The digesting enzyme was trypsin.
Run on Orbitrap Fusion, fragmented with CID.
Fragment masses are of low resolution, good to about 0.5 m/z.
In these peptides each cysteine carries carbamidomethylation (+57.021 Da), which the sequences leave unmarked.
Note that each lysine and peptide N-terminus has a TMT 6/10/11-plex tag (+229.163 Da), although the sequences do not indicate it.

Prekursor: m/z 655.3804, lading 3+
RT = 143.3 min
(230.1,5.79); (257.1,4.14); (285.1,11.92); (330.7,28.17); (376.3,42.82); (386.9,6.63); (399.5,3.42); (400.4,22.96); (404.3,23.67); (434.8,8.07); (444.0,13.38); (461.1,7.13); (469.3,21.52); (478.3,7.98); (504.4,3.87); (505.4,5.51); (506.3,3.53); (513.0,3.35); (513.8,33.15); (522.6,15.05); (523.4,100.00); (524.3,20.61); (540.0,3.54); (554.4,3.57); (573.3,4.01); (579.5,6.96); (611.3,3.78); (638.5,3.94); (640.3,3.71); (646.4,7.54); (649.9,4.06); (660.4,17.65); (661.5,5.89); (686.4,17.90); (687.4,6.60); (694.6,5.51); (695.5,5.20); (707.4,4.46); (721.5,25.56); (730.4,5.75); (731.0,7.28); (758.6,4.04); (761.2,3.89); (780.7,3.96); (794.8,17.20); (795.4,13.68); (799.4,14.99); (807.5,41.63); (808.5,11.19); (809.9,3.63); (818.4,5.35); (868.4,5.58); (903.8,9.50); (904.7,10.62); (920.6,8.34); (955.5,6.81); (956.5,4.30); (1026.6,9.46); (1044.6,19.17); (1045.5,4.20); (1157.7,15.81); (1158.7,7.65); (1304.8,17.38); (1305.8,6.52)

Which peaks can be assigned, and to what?
ion	m/z
y1 +K	376.3
y2 +F	523.4
y3 +H	660.4
y3++	330.7
y4 +F	807.5
y4++	404.3
y5 +I	920.6
y11++	761.2
y12++ +D	818.4
b3 +VDE	573.3
b4 +L	686.4
b5 +I	799.4
b5++	400.4
b6++ +S	444.0
b8 +SA	1044.6
b8++	522.6
b9 +I	1157.7
b9++	579.5
b10 +F	1304.8
b11++ +H	721.5
b12++ +F	794.8
y2-H2O	505.4
b6-H2O++	434.8
b7-H2O	955.5
b7-H2O++	478.3
b8-H2O	1026.6
b8-H2O++	513.8
y2 isotope	524.3
y3 isotope	661.5
y4 isotope	808.5
b7-H2O isotope	956.5
b8 isotope	1045.5
b9 isotope	1158.7
b10 isotope	1305.8

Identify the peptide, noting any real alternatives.
- VDELISSAIFHFK [high, 99%]

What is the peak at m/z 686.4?
That peak, m/z 686.4, is b4: the first 4 residues (VDEL), charge 1+.

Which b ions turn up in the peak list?
b3, b4, b5, b6, b8, b9, b10, b11 and b12.